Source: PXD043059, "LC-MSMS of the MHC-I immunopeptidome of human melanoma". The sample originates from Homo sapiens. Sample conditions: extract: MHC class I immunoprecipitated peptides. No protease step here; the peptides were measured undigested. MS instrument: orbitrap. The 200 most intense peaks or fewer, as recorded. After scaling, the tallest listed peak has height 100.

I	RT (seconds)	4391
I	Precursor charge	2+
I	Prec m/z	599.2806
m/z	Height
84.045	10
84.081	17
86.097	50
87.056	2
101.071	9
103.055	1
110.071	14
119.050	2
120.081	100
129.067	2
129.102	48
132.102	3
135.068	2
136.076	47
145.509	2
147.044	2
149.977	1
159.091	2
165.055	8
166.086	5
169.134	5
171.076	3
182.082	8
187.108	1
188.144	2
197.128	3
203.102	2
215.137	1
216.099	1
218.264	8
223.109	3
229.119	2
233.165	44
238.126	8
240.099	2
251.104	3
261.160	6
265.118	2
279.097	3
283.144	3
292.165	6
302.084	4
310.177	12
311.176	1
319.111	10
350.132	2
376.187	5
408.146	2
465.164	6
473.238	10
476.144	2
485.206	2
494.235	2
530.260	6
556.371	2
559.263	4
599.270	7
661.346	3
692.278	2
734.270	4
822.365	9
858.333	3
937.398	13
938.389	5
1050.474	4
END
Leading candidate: FLDYEGYKY - good, 90%
Error: +6.4 ppm; Intensity explained: 64%; Cleavages seen: 7 of 8; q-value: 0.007; Protein: Chromodomain-helicase-DNA-binding protein 3 (CHD3, Q12873); Position in protein: 1095-1103
Identified fragments:
84.045 immonium E-H2O
84.081 immonium K-NH3
86.097 immonium L/I
120.081 immonium F
136.076 immonium Y
182.082 y1
229.119 int LD
233.165 a2
251.104 int DY-CO
261.160 b2
279.097 int DY
292.165 y2-H2O
310.177 y2
376.187 b3
465.164 int DYEG
473.238 y3
530.260 y4
822.365 y6
937.398 y7
1050.474 y8